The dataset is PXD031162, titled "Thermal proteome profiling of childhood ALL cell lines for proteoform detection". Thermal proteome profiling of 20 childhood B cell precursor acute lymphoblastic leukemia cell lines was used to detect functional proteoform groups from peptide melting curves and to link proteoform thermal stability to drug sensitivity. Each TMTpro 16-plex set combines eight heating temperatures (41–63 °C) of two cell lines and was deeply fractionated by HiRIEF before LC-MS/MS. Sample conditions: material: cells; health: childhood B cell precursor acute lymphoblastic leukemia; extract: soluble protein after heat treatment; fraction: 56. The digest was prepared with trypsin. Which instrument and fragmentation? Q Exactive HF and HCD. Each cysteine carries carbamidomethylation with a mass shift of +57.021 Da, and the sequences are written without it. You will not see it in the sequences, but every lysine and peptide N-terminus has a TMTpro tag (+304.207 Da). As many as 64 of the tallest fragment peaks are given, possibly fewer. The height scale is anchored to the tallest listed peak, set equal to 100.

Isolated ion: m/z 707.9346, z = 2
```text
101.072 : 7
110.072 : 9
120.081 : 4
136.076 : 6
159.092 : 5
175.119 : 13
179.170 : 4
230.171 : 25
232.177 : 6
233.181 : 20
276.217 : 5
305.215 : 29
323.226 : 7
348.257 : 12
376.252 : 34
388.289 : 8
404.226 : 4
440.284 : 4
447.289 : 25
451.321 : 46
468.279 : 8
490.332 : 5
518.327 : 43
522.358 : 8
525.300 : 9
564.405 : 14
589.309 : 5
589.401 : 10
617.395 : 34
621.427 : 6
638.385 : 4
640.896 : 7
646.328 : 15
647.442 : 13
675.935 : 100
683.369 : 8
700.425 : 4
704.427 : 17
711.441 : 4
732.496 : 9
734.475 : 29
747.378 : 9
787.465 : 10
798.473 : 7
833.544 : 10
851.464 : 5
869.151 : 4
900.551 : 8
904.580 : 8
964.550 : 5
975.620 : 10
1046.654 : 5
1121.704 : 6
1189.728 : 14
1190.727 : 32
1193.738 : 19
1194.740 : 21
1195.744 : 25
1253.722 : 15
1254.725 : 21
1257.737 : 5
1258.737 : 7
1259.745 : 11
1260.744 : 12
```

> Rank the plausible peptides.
{"AAAVSM[Oxidation]LK": "99%"}

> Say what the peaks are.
{"675.94": "precursor-CH4SO²⁺", "451.32": "y(1)", "518.33": "b(3)", "376.25": "b(1)", "617.40": "b(4)", "305.22": "tag ion", "734.48": "y(4)-CH4SO", "447.29": "b(2)", "704.43": "b(5)", "564.41": "y(2)", "647.44": "y(3)-CH4SO", "348.26": "a(1)", "787.47": "b(6)-CH4SO", "589.40": "a(4)", "833.54": "y(5)-CH4SO", "975.62": "y(7)-CH4SO", "900.55": "b(7)-CH4SO", "904.58": "y(6)-CH4SO", "798.47": "y(4)", "964.55": "b(7)", "490.33": "a(3)", "851.46": "b(6)", "711.44": "y(3)"}

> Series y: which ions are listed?
y1, y2, y3 and y4.

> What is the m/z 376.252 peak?
The ion at m/z 376.252 is b(1), corresponding to the first residue (A), charge 1+.

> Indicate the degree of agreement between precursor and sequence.
Compared with the calculated m/z (707.9328), the error amounts to +2.5 ppm.